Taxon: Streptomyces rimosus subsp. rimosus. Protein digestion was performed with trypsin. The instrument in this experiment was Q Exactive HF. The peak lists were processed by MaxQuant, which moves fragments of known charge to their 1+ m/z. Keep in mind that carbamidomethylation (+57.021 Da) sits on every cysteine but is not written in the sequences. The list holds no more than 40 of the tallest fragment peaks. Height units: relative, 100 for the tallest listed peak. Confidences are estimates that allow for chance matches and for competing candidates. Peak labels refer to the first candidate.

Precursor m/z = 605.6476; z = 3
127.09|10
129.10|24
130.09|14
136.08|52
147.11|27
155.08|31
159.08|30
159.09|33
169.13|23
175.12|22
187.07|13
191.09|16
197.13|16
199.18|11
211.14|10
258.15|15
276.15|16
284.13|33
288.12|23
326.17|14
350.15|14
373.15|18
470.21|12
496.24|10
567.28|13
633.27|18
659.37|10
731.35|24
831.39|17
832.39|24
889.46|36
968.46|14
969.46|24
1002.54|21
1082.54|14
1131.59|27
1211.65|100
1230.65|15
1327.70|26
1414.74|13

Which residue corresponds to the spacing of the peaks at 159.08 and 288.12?
The two peaks differ by 129.04; this matches glutamate (E), residue mass 129.04.

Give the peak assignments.
y1 +R = 175.12, y5 = 659.37, y7 +TE = 889.46, y8 +I = 1002.54, y9 +E = 1131.59, y10 +V = 1230.65, y11 +P = 1327.70, y12 +S = 1414.74, b2 +TG = 159.08, b3 +E = 288.12, b6-H2O = 567.28, internal PVE = 326.17, imm. Y = 136.08

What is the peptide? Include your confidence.
TGELSPVEITEHYLAR
Probability correct: 0.99

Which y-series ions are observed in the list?
y1, y5, y7, y8, y9, y10, y11 and y12.

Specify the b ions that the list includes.
b2 and b3.

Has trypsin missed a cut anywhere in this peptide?
No.

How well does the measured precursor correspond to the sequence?
We calculate m/z 605.6476, so the error is 0.0 ppm.